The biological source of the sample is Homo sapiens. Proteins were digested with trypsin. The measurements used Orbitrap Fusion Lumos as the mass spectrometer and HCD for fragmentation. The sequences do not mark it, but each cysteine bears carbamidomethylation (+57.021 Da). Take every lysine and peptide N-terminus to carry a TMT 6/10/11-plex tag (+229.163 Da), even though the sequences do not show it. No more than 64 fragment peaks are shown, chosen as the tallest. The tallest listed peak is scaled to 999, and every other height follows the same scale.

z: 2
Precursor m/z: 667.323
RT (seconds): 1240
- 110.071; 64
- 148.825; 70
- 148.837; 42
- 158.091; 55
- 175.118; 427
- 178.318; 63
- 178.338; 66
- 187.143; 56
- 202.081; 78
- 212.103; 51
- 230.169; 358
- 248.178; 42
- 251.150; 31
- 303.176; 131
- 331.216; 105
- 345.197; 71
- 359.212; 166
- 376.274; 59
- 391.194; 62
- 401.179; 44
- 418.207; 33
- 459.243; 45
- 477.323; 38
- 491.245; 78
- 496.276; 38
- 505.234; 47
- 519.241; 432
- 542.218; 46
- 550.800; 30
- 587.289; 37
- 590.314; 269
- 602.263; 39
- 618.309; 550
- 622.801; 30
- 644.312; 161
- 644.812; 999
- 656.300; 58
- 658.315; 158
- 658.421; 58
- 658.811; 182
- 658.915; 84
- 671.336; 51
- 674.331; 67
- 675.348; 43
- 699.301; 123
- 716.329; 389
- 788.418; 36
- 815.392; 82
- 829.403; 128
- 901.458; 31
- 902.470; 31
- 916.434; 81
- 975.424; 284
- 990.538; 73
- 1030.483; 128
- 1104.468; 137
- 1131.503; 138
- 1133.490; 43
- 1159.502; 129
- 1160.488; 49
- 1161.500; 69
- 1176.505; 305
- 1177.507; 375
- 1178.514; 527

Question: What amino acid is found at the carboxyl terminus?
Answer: The residue is arginine (R).

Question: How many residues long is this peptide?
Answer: 9 residues.

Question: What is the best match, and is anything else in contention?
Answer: ECVPNSNER (99%)

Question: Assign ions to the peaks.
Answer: 618.309: b3 | 519.241: b2 | 175.118: y1 | 716.329: y6 | 230.169: whole tag | 975.424: y8 | 590.314: a3 | 658.811: precursor-NH3++ | 359.212: b1 | 658.315: precursor-H2O++ | 829.403: b5 | 1030.483: b7 | 699.301: y6-NH3 | 331.216: a1 | 815.392: y7 | 916.434: b6 | 202.081: NS internal | 491.245: a2 | 158.091: y1-NH3 | 212.103: PN internal | 505.234: y4 | 542.218: PNSNE internal | 401.179: y3-NH3 | 418.207: y3

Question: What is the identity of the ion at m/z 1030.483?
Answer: You are looking at b7 at m/z 1030.483, which corresponds to the first 7 residues (ECVPNSN), charge 1+.